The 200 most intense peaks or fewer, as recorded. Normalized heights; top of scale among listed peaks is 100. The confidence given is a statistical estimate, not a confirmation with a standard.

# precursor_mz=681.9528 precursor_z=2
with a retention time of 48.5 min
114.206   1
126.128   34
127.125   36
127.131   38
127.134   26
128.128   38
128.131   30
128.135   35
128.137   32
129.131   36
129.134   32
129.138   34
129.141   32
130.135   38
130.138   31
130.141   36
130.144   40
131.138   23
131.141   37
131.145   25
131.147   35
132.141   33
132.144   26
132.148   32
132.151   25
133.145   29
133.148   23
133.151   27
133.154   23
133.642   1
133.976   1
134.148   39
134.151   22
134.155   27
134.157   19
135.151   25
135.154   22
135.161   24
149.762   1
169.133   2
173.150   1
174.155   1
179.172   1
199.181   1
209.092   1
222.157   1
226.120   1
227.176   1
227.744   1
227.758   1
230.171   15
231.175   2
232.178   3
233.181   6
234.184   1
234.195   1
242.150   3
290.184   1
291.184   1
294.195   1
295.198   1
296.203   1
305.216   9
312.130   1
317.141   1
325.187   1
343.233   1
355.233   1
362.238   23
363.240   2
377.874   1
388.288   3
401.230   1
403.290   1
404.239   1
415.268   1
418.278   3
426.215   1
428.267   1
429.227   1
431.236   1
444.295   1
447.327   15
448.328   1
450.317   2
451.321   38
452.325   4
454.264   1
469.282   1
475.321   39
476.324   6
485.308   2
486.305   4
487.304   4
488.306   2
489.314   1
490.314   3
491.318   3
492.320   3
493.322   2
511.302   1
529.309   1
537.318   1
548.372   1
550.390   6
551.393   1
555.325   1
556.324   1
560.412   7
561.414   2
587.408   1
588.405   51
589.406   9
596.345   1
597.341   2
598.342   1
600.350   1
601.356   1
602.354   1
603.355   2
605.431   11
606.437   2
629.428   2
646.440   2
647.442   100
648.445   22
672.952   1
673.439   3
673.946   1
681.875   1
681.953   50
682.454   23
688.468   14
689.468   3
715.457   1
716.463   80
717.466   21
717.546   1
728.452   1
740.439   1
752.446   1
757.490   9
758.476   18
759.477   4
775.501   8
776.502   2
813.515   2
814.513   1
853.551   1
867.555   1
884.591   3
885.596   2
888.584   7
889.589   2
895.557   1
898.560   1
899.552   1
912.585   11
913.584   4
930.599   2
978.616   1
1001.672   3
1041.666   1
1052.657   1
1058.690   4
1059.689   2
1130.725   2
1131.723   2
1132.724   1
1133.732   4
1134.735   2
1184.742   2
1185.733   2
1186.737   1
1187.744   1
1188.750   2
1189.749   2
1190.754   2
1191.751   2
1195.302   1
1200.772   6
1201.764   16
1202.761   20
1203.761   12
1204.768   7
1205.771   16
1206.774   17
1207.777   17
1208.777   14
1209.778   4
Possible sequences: {"[+304.2071]-GLLQPVK[+304.2071]": 0.99}
PTMs: a TMTpro tag on the N-terminus and a TMTpro tag on K7
Elemental formula: C51[13C]14H113N11[15N]4O15
Calculated monoisotopic mass: 1361.8892 Da
Precursor error: +1.4 ppm
Source protein: Nucleolar protein 6 (NOL6, Q9H6R4)
Residues the ladder does not order: none
Peak labels:
451.321 y1
550.390 y2
647.442 y3
775.501 y4
888.584 y5
1001.672 y6
362.238 b1
475.321 b2
588.405 b3
716.463 b4
813.515 b5
912.585 b6
629.428 y3-18
757.490 y4-18
758.476 y4-17
895.557 b6-17
447.327 a2
560.412 a3
688.468 a4
884.591 a6
672.952 precursor-18^2+
673.439 precursor-17^2+
681.953 precursor^2+
199.181 internal LL-28
226.120 internal QP
227.176 internal LL
242.150 internal LQ
325.187 internal QPV
355.233 internal LLQ
305.216 intact tag
126.128 tag reporter
127.125 tag reporter
127.131 tag reporter
127.134 tag reporter
128.128 tag reporter
128.131 tag reporter
128.135 tag reporter
128.137 tag reporter
129.131 tag reporter
129.134 tag reporter
129.138 tag reporter
129.141 tag reporter
130.135 tag reporter
130.138 tag reporter
130.141 tag reporter
130.144 tag reporter
131.138 tag reporter
131.141 tag reporter
131.145 tag reporter
131.147 tag reporter
132.141 tag reporter
132.144 tag reporter
132.148 tag reporter
132.151 tag reporter
133.145 tag reporter
133.148 tag reporter
133.151 tag reporter
133.154 tag reporter
134.148 tag reporter
134.151 tag reporter
134.155 tag reporter
134.157 tag reporter
135.151 tag reporter
135.154 tag reporter
135.161 tag reporter
363.240 b1 13C
448.328 a2 13C
452.325 y1 13C
476.324 b2 13C
551.393 y2 13C
561.414 a3 13C
589.406 b3 13C
648.445 y3 13C
673.946 precursor-17^2+ 13C
682.454 precursor^2+ 13C
689.468 a4 13C
717.466 b4 13C
759.477 y4-17 13C
776.502 y4 13C
814.513 b5 13C
885.596 a6 13C
889.589 y5 13C
913.584 b6 13C

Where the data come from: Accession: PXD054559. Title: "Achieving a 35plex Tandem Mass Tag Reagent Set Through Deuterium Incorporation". Species: Homo sapiens. Proteolysis was carried out with trypsin. MS/MS fragmentation: HCD.